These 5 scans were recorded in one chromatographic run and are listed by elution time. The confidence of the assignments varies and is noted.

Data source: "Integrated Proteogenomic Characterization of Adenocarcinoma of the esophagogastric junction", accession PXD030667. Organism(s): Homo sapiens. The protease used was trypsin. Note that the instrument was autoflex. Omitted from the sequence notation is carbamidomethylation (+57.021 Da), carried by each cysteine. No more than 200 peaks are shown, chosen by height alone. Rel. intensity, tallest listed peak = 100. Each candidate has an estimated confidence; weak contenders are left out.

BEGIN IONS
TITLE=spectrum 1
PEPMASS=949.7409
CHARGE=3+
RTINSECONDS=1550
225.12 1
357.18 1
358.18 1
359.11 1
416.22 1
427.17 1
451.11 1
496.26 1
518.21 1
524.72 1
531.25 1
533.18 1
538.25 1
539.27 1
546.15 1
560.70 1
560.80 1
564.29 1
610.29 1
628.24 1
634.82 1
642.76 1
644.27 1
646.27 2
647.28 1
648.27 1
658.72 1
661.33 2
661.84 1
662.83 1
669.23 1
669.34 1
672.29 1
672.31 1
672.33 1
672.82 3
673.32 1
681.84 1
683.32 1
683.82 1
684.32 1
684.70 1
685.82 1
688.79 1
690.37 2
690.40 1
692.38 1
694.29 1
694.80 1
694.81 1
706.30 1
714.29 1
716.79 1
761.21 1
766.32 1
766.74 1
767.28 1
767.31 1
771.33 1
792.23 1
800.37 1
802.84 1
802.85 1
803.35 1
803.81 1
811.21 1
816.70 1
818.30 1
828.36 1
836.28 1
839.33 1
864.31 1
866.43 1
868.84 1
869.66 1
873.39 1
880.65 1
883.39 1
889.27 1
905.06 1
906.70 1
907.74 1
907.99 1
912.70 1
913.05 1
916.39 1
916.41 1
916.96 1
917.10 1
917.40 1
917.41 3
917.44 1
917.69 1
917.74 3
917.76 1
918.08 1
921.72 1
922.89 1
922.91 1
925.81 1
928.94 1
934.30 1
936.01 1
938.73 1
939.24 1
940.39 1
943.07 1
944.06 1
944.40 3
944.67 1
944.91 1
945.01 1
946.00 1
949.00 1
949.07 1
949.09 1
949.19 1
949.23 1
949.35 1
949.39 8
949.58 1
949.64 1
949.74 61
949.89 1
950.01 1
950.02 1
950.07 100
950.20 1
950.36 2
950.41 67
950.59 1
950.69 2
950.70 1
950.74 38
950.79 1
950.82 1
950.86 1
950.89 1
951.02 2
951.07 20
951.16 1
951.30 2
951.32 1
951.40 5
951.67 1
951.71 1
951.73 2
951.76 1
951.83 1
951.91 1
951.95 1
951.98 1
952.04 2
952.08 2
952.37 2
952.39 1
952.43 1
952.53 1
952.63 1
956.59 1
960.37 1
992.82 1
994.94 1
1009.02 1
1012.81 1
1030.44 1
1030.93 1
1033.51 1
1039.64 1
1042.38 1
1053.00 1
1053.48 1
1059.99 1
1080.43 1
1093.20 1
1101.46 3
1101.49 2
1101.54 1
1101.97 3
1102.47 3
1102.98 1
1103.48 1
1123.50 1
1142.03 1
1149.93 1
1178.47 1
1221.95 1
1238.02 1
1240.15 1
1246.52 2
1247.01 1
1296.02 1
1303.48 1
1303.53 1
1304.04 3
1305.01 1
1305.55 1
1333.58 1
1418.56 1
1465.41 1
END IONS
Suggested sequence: LQDSSDPDTGSEEEGSSRLS(+79.97)PPHSPR, probability 45%
Fragment assignments: 225.12 b2-NH3, 357.18 b3, 496.26 y4, 531.25 b5, 646.27 b6, 647.28 b6 iso1, 648.27 b6 iso2, 690.37 y6, 916.39 y16(2+), 917.10 parent-H3PO4(3+), 917.44 parent-H3PO4(3+) iso1, 944.91 y17(2+), 949.74 parent(3+), 952.43 y8-H2O, 1030.44 b20-H3PO4(2+), 1030.93 b20-H3PO4(2+) iso1, 1101.46 y20(2+), 1101.97 y20(2+) iso1, 1102.47 y20(2+) iso2, 1102.98 y20(2+) iso3, 1303.53 y24(2+)

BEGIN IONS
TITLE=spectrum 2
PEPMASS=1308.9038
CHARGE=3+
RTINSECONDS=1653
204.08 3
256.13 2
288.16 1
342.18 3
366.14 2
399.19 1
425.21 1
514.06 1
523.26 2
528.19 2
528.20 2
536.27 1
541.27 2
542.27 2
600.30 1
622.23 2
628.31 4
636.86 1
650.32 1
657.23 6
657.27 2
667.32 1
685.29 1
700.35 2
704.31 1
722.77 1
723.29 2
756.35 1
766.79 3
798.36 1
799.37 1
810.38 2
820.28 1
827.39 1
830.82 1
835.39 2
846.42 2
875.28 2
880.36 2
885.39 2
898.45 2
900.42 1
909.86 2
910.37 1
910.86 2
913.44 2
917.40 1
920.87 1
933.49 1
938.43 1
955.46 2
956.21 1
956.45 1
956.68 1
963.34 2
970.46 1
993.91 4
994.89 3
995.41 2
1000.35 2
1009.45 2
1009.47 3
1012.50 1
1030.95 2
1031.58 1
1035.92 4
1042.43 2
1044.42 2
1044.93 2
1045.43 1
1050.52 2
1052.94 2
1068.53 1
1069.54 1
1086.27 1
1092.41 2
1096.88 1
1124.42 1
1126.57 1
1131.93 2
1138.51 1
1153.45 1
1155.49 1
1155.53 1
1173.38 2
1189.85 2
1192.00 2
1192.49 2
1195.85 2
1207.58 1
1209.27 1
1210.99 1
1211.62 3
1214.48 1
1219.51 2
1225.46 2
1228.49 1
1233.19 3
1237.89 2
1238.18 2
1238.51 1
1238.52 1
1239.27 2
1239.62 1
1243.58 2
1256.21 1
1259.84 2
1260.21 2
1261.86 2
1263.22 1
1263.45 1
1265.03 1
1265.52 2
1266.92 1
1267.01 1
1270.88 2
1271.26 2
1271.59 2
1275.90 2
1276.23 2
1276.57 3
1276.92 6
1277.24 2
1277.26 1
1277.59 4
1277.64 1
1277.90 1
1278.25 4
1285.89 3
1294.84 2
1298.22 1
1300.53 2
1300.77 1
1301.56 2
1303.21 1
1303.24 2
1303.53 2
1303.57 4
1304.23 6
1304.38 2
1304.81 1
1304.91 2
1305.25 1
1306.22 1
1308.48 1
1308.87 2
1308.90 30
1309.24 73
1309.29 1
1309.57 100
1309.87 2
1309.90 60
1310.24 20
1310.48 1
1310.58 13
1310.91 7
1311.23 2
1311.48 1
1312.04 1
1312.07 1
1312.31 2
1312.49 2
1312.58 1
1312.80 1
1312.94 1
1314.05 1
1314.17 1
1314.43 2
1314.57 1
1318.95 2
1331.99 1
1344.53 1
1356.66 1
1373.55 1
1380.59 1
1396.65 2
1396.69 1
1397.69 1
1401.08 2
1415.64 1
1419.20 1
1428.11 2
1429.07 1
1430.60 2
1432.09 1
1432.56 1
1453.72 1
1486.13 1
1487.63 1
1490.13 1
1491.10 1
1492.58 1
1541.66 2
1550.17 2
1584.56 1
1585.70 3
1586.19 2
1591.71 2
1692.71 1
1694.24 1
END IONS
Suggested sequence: AAAGAQASQAQLGEAAGPASETPAGTES(+79.97)PHSSASPCQEHK, probability 60%; alternatively AAAGAQASQAQLGEAAGPASETPAGTESPHS(+79.97)SASPCQEHK, probability 10%; alternatively AAAGAQASQAQLGEAAGPASETPAGTESPHSS(+79.97)ASPCQEHK, probability 10%; alternatively AAAGAQASQAQLGEAAGPASETPAGTESPHSSAS(+79.97)PCQEHK, probability 5%
Fragment assignments, assuming the first: 342.18 b5, 523.26 b7-H2O, 541.27 b7, 628.31 b8, 756.35 b9, 798.36 y6, 799.37 y6 iso1, 810.38 b10-NH3, 827.39 b10, 830.82 y14(2+), 885.39 y7, 909.86 y16(2+), 910.37 y16(2+) iso1, 938.43 b11-NH3, 955.46 b11, 956.45 b11 iso1, 993.91 y18(2+), 1035.92 y19-NH3(2+), 1044.42 y19(2+), 1044.93 y19(2+) iso1, 1045.43 y19(2+) iso2, 1050.52 b12-H2O, 1068.53 b12, 1265.03 y24(2+), 1265.52 y24(2+) iso1, 1300.53 y25(2+), 1303.24 parent-NH3(3+), 1303.57 parent-NH3(3+) iso1, 1308.90 parent(3+), 1309.24 parent(3+) iso1, 1309.57 parent(3+) iso2, 1309.90 parent(3+) iso3, 1396.69 b16, 1429.07 y28(2+), 1453.72 b17, 1692.71 b36(2+)

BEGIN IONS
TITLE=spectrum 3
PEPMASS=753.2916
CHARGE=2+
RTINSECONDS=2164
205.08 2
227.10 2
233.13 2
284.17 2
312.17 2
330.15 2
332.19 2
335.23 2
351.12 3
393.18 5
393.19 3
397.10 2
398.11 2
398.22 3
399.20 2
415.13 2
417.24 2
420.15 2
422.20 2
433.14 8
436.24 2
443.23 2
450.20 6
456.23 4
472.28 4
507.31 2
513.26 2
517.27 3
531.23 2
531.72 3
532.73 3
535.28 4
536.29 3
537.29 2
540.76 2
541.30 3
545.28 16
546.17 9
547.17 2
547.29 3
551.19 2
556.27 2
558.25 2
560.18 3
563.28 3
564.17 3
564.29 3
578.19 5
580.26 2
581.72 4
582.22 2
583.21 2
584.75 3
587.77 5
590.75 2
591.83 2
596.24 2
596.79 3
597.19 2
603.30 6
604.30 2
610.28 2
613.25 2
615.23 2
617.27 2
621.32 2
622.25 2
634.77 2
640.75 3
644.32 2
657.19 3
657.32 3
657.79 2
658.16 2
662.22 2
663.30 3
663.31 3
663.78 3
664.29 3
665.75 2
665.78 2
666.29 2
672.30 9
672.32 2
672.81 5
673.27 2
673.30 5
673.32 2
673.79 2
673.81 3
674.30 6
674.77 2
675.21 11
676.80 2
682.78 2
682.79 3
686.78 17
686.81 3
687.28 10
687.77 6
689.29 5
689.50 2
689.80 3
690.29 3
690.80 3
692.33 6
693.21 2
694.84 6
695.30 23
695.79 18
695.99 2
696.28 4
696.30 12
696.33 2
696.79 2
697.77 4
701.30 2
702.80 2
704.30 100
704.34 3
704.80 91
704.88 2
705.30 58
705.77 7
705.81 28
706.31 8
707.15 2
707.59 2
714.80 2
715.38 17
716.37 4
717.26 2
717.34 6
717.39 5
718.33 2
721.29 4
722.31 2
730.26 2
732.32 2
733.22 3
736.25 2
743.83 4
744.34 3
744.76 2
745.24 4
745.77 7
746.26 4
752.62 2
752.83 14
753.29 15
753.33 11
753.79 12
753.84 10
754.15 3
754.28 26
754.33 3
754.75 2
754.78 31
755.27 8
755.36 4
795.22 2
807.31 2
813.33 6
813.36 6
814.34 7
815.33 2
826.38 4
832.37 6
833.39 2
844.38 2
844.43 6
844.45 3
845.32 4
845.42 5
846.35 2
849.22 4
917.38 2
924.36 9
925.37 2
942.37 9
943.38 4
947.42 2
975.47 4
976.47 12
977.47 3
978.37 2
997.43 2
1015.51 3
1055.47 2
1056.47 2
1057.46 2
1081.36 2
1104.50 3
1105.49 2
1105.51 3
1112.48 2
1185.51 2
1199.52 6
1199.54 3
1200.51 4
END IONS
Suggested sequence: S(+79.97)SM(+15.99)EMEGIFNHK, probability 70%; alternatively SS(+79.97)M(+15.99)EMEGIFNHK, probability 25%
Fragment assignments, assuming the first: 284.17 y2, 398.22 y3, 433.14 b4-H3PO4, 545.28 y4, 564.17 b5-H3PO4, 617.27 y10-H2O(2+), 693.21 b6-H3PO4, 704.30 parent-H3PO4(2+), 704.80 parent-H3PO4(2+) iso1, 705.30 parent-H3PO4(2+) iso2, 705.81 parent-H3PO4(2+) iso3, 715.38 y6, 721.29 parent-CH4SO(2+), 744.76 parent-NH3(2+), 753.29 parent(2+), 753.79 parent(2+) iso1, 844.43 y7, 975.47 y8, 1104.50 y9, 1105.51 y9 iso1

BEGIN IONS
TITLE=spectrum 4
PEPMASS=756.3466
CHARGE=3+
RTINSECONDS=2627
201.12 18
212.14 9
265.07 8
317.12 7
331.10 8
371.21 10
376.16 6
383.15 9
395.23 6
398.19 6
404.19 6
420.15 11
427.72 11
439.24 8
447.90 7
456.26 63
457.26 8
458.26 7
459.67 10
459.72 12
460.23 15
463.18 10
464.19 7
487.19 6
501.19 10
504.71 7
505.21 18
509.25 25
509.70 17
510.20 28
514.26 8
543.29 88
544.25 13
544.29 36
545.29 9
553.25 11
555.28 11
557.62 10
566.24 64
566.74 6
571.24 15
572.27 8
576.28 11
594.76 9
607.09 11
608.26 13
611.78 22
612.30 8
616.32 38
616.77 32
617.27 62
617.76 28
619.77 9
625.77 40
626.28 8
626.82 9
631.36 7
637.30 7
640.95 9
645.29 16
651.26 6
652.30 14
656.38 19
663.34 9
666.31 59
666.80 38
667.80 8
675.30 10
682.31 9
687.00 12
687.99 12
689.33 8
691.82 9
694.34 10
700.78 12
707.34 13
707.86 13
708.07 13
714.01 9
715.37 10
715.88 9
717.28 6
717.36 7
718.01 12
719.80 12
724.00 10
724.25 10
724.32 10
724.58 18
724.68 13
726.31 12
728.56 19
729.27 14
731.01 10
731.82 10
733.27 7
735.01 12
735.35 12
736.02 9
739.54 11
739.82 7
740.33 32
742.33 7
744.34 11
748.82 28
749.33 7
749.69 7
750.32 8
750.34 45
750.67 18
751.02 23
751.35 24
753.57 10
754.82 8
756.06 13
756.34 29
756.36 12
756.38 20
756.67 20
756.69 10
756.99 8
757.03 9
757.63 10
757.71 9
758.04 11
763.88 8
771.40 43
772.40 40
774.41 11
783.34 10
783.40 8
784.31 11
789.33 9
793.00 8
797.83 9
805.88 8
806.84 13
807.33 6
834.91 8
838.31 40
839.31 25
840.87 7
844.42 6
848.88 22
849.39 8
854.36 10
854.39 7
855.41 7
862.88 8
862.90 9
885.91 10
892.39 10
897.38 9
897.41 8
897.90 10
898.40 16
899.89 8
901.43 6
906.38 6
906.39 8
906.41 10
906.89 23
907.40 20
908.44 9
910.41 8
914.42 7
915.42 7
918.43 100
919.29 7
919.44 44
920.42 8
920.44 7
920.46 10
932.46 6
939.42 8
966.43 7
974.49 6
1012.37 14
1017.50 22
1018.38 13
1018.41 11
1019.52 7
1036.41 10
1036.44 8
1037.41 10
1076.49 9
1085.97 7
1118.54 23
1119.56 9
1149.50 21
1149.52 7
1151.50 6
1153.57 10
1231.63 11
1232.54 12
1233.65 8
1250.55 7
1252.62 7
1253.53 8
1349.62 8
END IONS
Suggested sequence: RGS(+79.97)DIDNPTLTVM(+15.99)DISPPSR, probability 99%
Chemical formula: C90H152N27O37PS | Mass error: -5.3 ppm | Bond coverage: 10 of 19
Fragment assignments: 201.12 int. TV, 395.23 int. ISPP, 427.72 y8-CH4SO(2+), 456.26 y4, 457.26 y4 iso1, 459.67 b8-NH3(2+), 459.72 y8(2+), 463.18 int. TVM(+15.99)D, 509.25 y9(2+), 509.70 b9-H2O(2+), 510.20 b9-NH3(2+), 543.29 y5, 544.29 y5 iso1, 545.29 y5 iso2, 566.24 b10-H2O(2+), 566.74 b10-H2O(2+) iso1, 616.32 y11(2+), 616.77 b11-H2O(2+), 617.27 b11-NH3(2+), 625.77 b11(2+), 626.28 b11(2+) iso1, 656.38 y6, 666.31 b12-H2O(2+), 666.80 b12-NH3(2+), 675.30 b12(2+), 715.37 y13(2+), 724.25 b6, 735.01 parent-CH4SO(3+), 735.35 parent-CH4SO(3+) iso1, 739.82 b13-H2O(2+), 740.33 b7-H3PO4, 748.82 b13(2+), 749.33 b13(2+) iso1, 750.34 parent-H2O(3+), 750.67 parent-H2O(3+) iso1, 763.88 y14-NH3(2+), 771.40 y7, 772.40 y7 iso1, 797.83 b14-NH3(2+), 838.31 b7, 839.31 b7 iso1, 854.36 b15-NH3(2+), 862.90 b15(2+), 897.38 b16-H2O(2+), 897.90 b16-NH3(2+), 898.40 b16-NH3(2+) iso1, 906.41 b16(2+), 918.43 y8, 919.44 y8 iso1, 920.44 y8 iso2, 1017.50 y9, 1018.41 b9-H2O, 1036.41 b9, 1037.41 b9 iso1, 1118.54 y10, 1149.50 b10, 1231.63 y11, 1232.54 b11-H2O, 1250.55 b11, 1349.62 b12

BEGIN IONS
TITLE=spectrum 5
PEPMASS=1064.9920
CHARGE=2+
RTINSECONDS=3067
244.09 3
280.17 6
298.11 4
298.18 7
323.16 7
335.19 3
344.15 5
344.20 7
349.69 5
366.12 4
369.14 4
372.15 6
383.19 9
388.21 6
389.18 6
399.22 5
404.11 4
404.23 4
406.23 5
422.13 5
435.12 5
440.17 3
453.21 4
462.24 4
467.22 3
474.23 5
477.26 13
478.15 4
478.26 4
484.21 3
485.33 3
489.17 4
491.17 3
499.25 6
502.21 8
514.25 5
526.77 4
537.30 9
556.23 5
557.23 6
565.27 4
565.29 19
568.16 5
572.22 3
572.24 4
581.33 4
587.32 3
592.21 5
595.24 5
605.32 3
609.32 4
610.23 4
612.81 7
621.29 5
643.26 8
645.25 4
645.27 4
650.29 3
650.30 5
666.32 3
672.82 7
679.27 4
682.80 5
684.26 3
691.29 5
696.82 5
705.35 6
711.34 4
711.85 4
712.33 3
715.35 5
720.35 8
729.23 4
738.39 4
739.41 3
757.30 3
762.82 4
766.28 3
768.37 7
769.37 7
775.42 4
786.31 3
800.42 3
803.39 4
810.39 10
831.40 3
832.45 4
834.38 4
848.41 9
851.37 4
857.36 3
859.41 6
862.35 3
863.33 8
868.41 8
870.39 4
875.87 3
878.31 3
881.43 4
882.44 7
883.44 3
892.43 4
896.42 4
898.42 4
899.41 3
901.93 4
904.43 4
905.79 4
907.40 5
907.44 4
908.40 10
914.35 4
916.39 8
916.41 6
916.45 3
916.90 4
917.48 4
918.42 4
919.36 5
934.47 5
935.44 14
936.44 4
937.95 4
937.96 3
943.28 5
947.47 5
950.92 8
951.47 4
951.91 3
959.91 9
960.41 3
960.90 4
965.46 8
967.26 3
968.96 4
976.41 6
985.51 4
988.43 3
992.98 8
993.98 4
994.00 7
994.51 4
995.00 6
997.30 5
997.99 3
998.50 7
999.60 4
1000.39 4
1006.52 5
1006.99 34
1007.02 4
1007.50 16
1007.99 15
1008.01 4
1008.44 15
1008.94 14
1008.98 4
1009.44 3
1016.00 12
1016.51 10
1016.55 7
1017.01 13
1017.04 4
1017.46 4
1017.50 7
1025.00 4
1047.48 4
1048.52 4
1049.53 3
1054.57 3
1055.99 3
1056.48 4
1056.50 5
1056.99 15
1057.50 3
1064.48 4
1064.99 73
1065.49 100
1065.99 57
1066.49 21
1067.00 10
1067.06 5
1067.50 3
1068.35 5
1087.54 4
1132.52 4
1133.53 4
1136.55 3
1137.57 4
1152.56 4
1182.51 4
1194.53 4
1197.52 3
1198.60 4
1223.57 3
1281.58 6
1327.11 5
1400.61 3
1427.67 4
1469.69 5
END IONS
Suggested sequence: LPSPTS(+79.97)PFSSLSQDQAATSK, probability 75%; alternatively LPSPTSPFS(+79.97)SLSQDQAATSK, probability 15%; alternatively LPSPTSPFSS(+79.97)LSQDQAATSK, probability 5%
Fragment assignments, assuming the first: 280.17 b3-H2O, 298.18 b3, 335.19 y3, 372.15 int. QDQ, 383.19 int. PSPT, 406.23 y4, 477.26 y5, 478.26 b5-H2O, 565.29 b6-H3PO4, 587.32 y6-H2O, 605.32 y6, 610.23 int. PTS(+79.97)PF, 645.27 b6-H2O, 720.35 y7, 768.37 y15-H3PO4(2+), 831.40 y8-NH3, 848.41 y8, 907.40 b8, 916.41 y17(2+), 918.42 y9-NH3, 935.44 y9, 936.44 y9 iso1, 950.92 y18-H2O(2+), 959.91 y18(2+), 960.41 y18(2+) iso1, 976.41 b9-H2O, 1008.44 y19(2+), 1008.94 y19(2+) iso1, 1016.00 parent-H3PO4(2+), 1016.51 parent-H3PO4(2+) iso1, 1017.01 parent-H3PO4(2+) iso2, 1017.50 parent-H3PO4(2+) iso3, 1048.52 y10, 1049.53 y10 iso1, 1055.99 parent-H2O(2+), 1056.48 parent-NH3(2+), 1064.99 parent(2+), 1065.49 parent(2+) iso1, 1065.99 parent(2+) iso2, 1066.49 parent(2+) iso3, 1194.53 b11, 1281.58 b12